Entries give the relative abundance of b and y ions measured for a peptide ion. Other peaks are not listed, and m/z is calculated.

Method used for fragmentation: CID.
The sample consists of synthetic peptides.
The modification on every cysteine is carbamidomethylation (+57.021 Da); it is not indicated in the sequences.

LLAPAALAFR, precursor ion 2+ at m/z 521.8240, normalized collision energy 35
{745.436, 100} "y7"; {408.740, 70} "y8²⁺"; {816.473, 59} "y8"; {373.221, 44} "y7²⁺"; {227.175, 39} "b2"; {298.213, 32} "b3";
{393.224, 7} "y3"; {506.309, 7} "y4"; {577.346, 5} "y5"; {650.424, 5} "b7"; {322.187, 4} "y2"; {537.340, 4} "b6";
{648.383, 4} "y6"; {466.302, 3} "b5"; {721.461, 3} "b8"; {929.557, 1} "y9"

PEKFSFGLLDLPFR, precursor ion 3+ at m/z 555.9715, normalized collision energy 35
{647.351, 100} "y5"; {419.240, 68} "y3"; {510.282, 46} "b9²⁺"; {532.324, 44} "y4"; {760.435, 32} "y6"; {567.795, 23} "b10²⁺";
{453.740, 21} "b8²⁺"; {906.472, 20} "b8"; {539.308, 19} "y9²⁺"; {624.337, 16} "b11²⁺"; {720.406, 10} "y12²⁺"; {355.198, 9} "b3";
{380.721, 8} "y6²⁺"; {784.927, 7} "y13²⁺"; {227.103, 6} "b2"; {502.266, 6} "b4"; {793.388, 6} "b7"; {437.263, 4} "y7²⁺";
{589.298, 4} "b5"; {736.366, 4} "b6"; {322.187, 3} "y2"; {397.198, 3} "b7²⁺"; {873.519, 3} "y7"; {930.541, 3} "y8";
{1134.583, 3} "b10"; {175.119, 2} "y1"; {210.124, 2} "y3²⁺"; {266.666, 2} "y4²⁺"; {368.687, 2} "b6²⁺"; {465.774, 2} "y8²⁺";
{582.824, 2} "y10²⁺"; {656.358, 2} "y11²⁺"; {672.864, 2} "b12²⁺"; {746.398, 2} "b13²⁺"; {324.179, 1} "y5²⁺"; {1019.556, 1} "b9"

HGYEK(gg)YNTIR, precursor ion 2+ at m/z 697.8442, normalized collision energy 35
{666.357, 100} "y5"; {1200.601, 92} "y8"; {1257.622, 84} "y9"; {1037.537, 83} "y7"; {908.495, 77} "y6"; {629.315, 56} "y9²⁺";
{503.294, 35} "y4"; {487.194, 27} "b4"; {729.331, 26} "b5"; {389.251, 22} "y3"; {358.151, 20} "b3"; {892.395, 17} "b6";
{1220.569, 17} "b9"; {1006.438, 13} "b7"; {519.272, 10} "y7²⁺"; {600.804, 10} "y8²⁺"; {503.723, 7} "b7²⁺"; {1107.485, 7} "b8";
{288.203, 5} "y2"; {454.751, 5} "y6²⁺"; {554.246, 3} "b8²⁺"; {195.088, 2} "b2"; {610.788, 2} "b9²⁺"